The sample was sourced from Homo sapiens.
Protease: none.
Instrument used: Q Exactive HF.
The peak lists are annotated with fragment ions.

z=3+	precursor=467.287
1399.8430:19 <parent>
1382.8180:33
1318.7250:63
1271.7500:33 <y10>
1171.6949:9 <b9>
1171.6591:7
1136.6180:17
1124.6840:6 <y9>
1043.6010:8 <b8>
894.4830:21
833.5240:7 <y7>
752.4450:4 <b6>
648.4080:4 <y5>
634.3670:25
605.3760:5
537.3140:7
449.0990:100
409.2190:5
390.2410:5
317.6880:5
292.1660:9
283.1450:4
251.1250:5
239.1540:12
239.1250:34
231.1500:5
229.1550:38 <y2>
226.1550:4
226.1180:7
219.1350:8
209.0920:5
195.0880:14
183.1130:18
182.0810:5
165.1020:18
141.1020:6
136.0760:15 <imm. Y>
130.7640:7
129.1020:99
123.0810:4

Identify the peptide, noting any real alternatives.
KFYKGKKYKPL, secure, 99%

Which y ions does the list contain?
y2, y5, y7, y9 and y10.

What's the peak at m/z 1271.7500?
m/z 1271.7500 represents y10, namely the last 10 residues (FYKGKKYKPL), charge 1+.

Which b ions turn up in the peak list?
b6, b8 and b9.

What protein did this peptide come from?
Large ribosomal subunit protein uL29 (RPL35, P42766), residues 71 to 81.